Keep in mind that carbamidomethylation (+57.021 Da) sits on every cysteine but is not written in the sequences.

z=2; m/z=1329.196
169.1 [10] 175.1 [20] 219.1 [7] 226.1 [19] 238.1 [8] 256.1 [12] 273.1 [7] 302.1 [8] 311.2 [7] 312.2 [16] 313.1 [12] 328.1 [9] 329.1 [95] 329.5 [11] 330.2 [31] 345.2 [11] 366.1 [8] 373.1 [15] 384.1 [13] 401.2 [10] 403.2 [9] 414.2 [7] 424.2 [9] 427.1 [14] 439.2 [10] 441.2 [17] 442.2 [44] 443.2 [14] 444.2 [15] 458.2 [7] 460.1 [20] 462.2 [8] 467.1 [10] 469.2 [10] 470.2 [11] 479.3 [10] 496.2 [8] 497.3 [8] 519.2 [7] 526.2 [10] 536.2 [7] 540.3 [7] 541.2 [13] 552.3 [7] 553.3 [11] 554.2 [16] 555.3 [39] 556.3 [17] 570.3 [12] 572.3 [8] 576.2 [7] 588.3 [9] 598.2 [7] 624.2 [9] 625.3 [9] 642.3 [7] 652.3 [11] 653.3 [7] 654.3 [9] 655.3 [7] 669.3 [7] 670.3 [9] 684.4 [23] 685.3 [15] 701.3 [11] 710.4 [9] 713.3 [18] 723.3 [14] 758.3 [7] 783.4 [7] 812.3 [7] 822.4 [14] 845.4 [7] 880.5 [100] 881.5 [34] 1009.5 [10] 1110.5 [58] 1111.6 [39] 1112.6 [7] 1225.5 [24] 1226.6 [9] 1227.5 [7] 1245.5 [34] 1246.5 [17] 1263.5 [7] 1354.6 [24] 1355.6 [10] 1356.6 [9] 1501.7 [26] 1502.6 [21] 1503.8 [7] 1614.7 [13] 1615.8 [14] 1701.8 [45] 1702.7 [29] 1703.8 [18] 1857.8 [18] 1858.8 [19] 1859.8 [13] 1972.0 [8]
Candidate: VFGPASQLGVSLFEDTEPVELLPGR
Estimated probability: 99%
Molecular formula: C121H189N29O38
Monoisotopic mass: 2656.3748 Da
Share of listed intensity explained: 54%
Cleavages seen: 14 of 24
Species: Trichodesmium erythraeum
Neutral mass: 2656.377 Da
Residues whose order the peaks leave open: V1-P4, A5-V10, P18-V19, P23-G24
What each peak is: 175.1: y1, 219.1: a2, 311.2: y3-H2O, 312.2: y3-NH3, 329.1: y3, 373.1: a4, 401.2: b4, 424.2: y4-H2O, 442.2: y4, 443.2: y4+i, 444.2: a5, 541.2: b6-H2O, 555.3: y5, 556.3: y5+i, 669.3: b7-H2O, 670.3: b7-NH3, 684.4: y6, 880.5: y8, 881.5: y8+i, 1009.5: y9, 1110.5: y10, 1111.6: y10+i, 1225.5: y11, 1226.6: y11+i, 1354.6: y12, 1355.6: y12+i, 1501.7: y13, 1502.6: y13+i, 1614.7: y14, 1615.8: y14+i, 1701.8: y15, 1702.7: y15+i, 1857.8: y17 or b18-NH3

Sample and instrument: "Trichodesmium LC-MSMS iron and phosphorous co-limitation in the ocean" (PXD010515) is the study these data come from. Source organism: Trichodesmium erythraeum IMS101. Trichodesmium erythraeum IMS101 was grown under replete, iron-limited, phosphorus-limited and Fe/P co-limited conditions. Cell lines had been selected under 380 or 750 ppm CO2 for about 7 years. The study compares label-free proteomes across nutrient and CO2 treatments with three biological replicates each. Digested with trypsin. The instrument in this experiment was Orbitrap Fusion. Low-resolution MS/MS; allow 0.5 m/z on fragment masses.